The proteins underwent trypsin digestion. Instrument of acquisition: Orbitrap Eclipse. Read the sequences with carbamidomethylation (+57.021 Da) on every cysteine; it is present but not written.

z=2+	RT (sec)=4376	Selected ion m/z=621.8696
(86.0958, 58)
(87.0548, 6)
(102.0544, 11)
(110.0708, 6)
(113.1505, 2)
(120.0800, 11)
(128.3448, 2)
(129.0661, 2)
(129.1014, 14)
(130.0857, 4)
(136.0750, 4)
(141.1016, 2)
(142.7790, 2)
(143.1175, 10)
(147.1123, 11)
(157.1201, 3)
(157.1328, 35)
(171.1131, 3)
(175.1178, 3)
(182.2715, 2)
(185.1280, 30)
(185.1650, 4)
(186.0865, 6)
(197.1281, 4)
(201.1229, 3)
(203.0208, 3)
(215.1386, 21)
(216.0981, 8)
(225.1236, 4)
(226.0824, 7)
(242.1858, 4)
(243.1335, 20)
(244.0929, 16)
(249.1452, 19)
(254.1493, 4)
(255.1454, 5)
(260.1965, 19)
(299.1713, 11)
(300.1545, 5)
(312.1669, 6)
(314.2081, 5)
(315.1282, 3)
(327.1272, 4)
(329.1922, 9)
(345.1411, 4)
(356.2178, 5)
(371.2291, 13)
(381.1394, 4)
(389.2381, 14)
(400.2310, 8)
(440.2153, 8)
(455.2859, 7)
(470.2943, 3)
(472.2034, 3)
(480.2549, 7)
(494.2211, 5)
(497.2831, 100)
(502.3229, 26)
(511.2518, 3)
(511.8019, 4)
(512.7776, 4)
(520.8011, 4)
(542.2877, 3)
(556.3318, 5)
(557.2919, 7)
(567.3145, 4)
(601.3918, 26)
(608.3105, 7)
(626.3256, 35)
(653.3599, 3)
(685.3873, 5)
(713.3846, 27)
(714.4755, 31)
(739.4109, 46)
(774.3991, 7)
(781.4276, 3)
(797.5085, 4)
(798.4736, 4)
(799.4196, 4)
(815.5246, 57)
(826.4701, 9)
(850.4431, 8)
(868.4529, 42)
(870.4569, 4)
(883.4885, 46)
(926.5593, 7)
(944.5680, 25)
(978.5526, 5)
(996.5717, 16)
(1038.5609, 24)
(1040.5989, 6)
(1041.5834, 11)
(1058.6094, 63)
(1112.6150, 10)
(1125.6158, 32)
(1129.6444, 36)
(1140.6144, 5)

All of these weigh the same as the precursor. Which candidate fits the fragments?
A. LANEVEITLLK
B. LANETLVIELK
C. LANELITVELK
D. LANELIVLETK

B, namely LANETLVIELK.

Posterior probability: 99%
Assignments: 147.1123 = y1 | 260.1965 = y2 | 389.2381 = y3 | 502.3229 = y4 | 601.3918 = y5 | 714.4755 = y6 | 815.5246 = y7 | 944.5680 = y8 | 1058.6094 = y9 | 1129.6444 = y10 | 185.1280 = b2 | 299.1713 = b3 | 129.1014 = y1-H2O | 130.0857 = y1-NH3 | 371.2291 = y3-H2O | 797.5085 = y7-H2O | 926.5593 = y8-H2O | 1040.5989 = y9-H2O | 1041.5834 = y9-NH3 | 520.8011 = y9-H2O^2 | 1112.6150 = y10-NH3 | 511.2518 = b5-H2O | 157.1328 = a2 | 186.0865 = internal AN | 197.1281 = internal TL-H2O | 215.1386 = internal TL | 216.0981 = internal NE-CO | 225.1236 = internal IE-H2O | 226.0824 = internal NE-H2O | 243.1335 = internal IE | 244.0929 = internal NE | 314.2081 = internal TLV | 315.1282 = internal ANE | 327.1272 = internal NET-H2O | 345.1411 = internal NET | 356.2178 = internal IEL | 455.2859 = internal LVIE | 86.0958 = imm. L/I | 87.0548 = imm. N | 102.0544 = imm. E
Probable second peptide in the scan: KLEVNEIGIEIEPAGPR (3+), giving 175.1178 = y1 | 242.1858 = b2 | 329.1922 = y3 | 400.2310 = y4 | 470.2943 = b4 | 497.2831 = y5 | 626.3256 = y6 | 713.3846 = b6 | 739.4109 = y7 | 826.4701 = b7 | 868.4529 = y8 | 883.4885 = b8 | 996.5717 = b9 | 1038.5609 = y10 | 1125.6158 = b10